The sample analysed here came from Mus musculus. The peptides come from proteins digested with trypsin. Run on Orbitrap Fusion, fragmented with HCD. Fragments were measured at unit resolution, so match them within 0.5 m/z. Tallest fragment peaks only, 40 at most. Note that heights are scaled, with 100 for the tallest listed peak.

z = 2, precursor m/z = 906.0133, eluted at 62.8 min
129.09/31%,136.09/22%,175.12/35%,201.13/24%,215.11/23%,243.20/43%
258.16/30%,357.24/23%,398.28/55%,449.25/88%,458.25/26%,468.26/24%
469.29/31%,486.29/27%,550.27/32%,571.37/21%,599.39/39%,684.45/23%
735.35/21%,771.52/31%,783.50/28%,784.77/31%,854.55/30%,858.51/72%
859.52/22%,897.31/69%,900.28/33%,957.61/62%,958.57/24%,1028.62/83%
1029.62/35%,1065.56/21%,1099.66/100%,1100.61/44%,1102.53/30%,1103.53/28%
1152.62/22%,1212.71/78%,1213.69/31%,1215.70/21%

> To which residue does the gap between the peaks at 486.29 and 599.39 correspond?
Between the peaks lies a gap of 113.10, matching leucine or isoleucine (L/I), for which the residue mass is 113.08.

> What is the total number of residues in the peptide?
The peptide has 19 residues.

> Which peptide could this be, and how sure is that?
EIVSGLLAAVSSSKAPGPK 99%

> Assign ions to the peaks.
{"y1-H2O": 129.09, "a2": 215.11, "b2": 243.20, "y4": 398.28, "a5": 458.25, "b5-H2O": 468.26, "y5": 469.29, "b5": 486.29, "y12 2+": 550.27, "a6": 571.37, "b6": 599.39, "y7": 684.45, "y16 2+": 735.35, "y8": 771.52, "b8": 783.50, "b17 2+ or y17 2+": 784.77, "b9": 854.55, "y9": 858.51, "y9 iso1": 859.52, "precursor-H2O 2+": 897.31, "y10": 957.61, "y10 iso1": 958.57, "y11": 1028.62, "y11 iso1": 1029.62, "y12": 1099.66, "y12 iso1": 1100.61, "y13": 1212.71, "y13 iso1": 1213.69}

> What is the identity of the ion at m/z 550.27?
m/z 550.27 = y12 2+; the last 12 residues (AAVSSSKAPGPK), charge 2+.

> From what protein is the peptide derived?
Protein ITPRID2 (Itprid2, Q922B9), residues 1230 to 1248.

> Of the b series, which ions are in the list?
b2, b5, b6, b8 and b9.